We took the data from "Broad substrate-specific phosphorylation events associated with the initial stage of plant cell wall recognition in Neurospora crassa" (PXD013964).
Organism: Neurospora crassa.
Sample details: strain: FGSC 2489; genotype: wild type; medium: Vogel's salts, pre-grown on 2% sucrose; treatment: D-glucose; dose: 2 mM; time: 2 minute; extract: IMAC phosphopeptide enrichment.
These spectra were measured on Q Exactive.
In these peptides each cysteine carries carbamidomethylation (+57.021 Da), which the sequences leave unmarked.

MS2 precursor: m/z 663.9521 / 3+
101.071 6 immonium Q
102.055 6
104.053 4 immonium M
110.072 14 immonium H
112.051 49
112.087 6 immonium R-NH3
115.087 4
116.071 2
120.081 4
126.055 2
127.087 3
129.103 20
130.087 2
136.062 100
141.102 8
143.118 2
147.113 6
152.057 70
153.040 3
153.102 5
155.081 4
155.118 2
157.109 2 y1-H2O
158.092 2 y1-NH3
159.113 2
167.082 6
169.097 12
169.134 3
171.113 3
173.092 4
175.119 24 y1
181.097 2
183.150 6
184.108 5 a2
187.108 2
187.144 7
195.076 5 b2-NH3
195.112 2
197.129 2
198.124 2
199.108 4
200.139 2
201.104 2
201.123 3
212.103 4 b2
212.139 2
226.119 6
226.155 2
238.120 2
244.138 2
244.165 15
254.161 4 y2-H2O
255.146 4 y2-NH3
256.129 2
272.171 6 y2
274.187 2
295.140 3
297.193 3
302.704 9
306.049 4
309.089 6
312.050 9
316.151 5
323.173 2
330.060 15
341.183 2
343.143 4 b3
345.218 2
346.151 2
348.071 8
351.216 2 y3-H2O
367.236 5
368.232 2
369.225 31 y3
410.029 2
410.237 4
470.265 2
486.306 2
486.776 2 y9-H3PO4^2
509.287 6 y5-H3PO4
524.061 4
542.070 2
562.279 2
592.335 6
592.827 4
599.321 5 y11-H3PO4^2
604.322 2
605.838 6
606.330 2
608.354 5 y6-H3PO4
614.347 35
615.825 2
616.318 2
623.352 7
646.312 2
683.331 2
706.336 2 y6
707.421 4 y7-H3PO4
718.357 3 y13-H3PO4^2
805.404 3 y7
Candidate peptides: {"NPMNAS(ph)PQHQVVGT(ph)PPR": "almost certain"}
Monoisotopic mass: 1988.8329 Da
Intensity explained: 22%
Precursor neutral mass: 1988.834 Da
Order not fixed by the main ion series: N1-P2, N4-Q10, V12-T14